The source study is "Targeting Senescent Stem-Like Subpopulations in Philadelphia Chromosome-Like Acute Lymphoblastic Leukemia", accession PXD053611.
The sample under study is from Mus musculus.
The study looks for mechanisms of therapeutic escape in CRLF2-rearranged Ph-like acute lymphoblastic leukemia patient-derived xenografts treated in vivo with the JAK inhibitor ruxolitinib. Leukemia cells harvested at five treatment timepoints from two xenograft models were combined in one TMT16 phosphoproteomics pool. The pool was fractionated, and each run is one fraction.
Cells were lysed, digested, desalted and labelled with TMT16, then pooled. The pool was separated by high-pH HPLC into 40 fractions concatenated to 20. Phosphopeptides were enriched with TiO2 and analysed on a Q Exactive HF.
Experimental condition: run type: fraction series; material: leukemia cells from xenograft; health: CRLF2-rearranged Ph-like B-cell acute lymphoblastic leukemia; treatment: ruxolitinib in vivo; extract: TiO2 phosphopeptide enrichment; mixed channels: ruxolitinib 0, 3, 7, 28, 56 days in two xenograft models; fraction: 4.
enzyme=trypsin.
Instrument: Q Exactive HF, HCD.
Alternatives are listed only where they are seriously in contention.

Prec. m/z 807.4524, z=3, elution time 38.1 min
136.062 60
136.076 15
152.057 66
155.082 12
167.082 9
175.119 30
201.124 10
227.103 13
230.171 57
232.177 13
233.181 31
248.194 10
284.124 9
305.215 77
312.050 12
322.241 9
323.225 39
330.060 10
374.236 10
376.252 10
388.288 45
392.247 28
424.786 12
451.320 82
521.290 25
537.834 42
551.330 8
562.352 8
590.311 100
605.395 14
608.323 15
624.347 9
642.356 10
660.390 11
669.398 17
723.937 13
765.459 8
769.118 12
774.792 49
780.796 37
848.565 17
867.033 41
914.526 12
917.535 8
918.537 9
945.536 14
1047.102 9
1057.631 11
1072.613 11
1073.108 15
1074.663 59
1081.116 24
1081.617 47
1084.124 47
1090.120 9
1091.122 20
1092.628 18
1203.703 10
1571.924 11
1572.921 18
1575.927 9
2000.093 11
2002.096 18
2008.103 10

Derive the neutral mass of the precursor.
From (m/z − 1.00728) × 3 we get 2419.335 Da.

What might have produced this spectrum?
(tmtpro)-SES(ph)PK(tmtpro)EPEQLRK(tmtpro)
Confidence: 99%

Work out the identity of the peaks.
451.320	y1
848.565	y4
424.786	y4++
1074.663	y6
537.834	y6++
1203.703	y7
867.033	y9++
392.247	b1
521.290	b2
1057.631	y6-NH3
590.311	b3-H3PO4
774.792	prec-H3PO4+++
624.347	int(PEQLR)
305.215	cleaved tag

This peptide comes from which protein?
Heterogeneous nuclear ribonucleoprotein A1 (Hnrnpa1, P49312), residues 4 to 15.

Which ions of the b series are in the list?
b1 and b2.

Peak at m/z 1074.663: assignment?
The signal at m/z 1074.663 is annotated y6: the last 6 residues (PEQLRK), charge 1+.